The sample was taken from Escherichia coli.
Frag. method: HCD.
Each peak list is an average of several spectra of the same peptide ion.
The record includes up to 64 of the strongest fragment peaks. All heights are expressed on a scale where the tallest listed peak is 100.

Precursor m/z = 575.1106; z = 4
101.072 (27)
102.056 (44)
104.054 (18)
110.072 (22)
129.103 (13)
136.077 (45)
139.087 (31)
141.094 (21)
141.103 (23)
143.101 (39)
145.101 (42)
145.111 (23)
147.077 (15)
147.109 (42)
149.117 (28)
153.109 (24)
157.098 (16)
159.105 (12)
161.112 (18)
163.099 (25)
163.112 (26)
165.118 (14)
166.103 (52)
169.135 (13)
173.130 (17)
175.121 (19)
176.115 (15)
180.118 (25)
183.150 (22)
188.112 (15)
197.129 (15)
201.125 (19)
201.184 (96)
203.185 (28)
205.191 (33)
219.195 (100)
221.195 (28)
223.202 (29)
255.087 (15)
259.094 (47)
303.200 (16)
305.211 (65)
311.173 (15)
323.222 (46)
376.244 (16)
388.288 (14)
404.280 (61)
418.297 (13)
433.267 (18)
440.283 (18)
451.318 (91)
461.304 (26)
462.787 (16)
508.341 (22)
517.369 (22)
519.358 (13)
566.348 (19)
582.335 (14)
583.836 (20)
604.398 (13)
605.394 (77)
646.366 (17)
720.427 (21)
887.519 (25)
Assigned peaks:
102.056  imm(E)
303.200  y3++
305.211  whole tag
404.280  b1
451.318  y1
508.341  y2
517.369  b2
604.398  b3
605.394  y3
887.519  b6-H2O
Peptide candidates:
1. [+304.2054]-VLSDVSLELK[+304.2054]PGK[+304.2054] (prob. 0.99)
PTMs: an iTRAQ 8-plex tag on the N-terminus, an iTRAQ 8-plex tag on K10 and an iTRAQ 8-plex tag on K13
Formula: C83[13C]21H181N24[15N]3O29
Monoisotopic mass: 2296.4134 Da
Residues the ladder does not order: D4-K10